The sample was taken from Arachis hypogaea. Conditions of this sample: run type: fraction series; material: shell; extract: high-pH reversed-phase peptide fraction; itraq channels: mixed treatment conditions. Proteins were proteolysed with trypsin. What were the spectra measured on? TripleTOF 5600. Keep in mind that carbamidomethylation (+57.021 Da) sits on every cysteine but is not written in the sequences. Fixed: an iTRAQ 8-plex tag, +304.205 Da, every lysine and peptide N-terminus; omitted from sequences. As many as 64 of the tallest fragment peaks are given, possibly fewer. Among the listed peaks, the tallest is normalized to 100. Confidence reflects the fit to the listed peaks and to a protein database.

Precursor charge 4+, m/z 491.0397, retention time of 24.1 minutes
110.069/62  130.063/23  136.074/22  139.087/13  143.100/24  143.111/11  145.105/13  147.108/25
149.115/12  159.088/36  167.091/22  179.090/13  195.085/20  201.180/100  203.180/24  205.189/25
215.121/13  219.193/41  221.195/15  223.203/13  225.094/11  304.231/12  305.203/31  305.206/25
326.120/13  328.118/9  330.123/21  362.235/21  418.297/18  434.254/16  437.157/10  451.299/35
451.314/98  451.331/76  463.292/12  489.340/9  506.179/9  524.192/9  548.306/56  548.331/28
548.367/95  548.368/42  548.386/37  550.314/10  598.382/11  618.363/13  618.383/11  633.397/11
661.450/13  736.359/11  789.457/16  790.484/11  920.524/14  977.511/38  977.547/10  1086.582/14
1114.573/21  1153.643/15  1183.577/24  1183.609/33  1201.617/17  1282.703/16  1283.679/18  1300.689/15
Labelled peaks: 451.31 (y1+), 548.37 (y2+), 661.45 (y3+), 434.25 (y9+++), 548.31 (b2+), 789.46 (b4+), 977.51 (b6+), 1114.57 (b7+), 1201.62 (b8+), 1300.69 (b9+), 1282.70 (y9-H2O+), 1183.61 (b8-H2O+), 463.29 (a1+), 633.40 (a3+), 1086.58 (a7+), 110.07 (Imm-H)
Candidate: WGLQMGHSVLPK
How sure: 98%
Modifications: only the fixed ones
Chemical formula: C76[13C]14H145N23[15N]2O21S
Mass error: +6.1 ppm
Explained intensity: 31%
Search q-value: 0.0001
Observed mass: 1960.130 Da
Order taken from the database: W1-G2, M5-G6